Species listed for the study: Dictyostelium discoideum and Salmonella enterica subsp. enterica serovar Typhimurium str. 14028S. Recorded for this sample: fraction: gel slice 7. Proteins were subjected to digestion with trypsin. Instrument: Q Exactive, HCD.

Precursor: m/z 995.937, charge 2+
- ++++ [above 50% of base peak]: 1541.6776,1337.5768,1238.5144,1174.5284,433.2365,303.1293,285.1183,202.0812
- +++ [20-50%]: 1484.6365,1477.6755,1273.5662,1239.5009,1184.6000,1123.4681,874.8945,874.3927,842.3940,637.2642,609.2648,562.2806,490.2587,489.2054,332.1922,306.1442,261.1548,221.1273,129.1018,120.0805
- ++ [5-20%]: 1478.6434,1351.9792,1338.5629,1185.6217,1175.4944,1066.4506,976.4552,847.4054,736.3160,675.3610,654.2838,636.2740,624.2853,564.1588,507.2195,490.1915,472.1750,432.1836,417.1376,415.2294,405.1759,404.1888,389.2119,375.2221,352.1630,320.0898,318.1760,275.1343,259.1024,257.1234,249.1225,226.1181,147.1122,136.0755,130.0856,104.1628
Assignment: SNTFGFVDM(ox)ED(cam)LETANK
Confidence: medium
Observed mass: 1989.859 Da
Identified fragments: 147.11 y1, 261.15 y2, 332.19 y3, 433.24 y4, 562.28 y5, 675.36 y6, 847.41 y7, 976.46 y8, 1238.51 y10, 1337.58 y11, 1484.64 y12, 1541.68 y13, 202.08 b2, 303.13 b3, 507.22 b5, 654.28 b6, 129.10 y1-H2O, 130.09 y1-NH3, 415.23 y4-H2O, 1477.68 y13-CH4SO, 285.12 b3-H2O, 432.18 b4-H2O, 489.21 b5-H2O, 490.19 b5-NH3, 636.27 b6-H2O, 637.26 b6-NH3, 736.32 b7-NH3, 275.13 a3, 221.13 int(TF-CO), 249.12 int(TF), 306.14 int(TFG), 352.16 int(FGF), 564.16 int(DM(ox)ED(cam)), 120.08 immonium F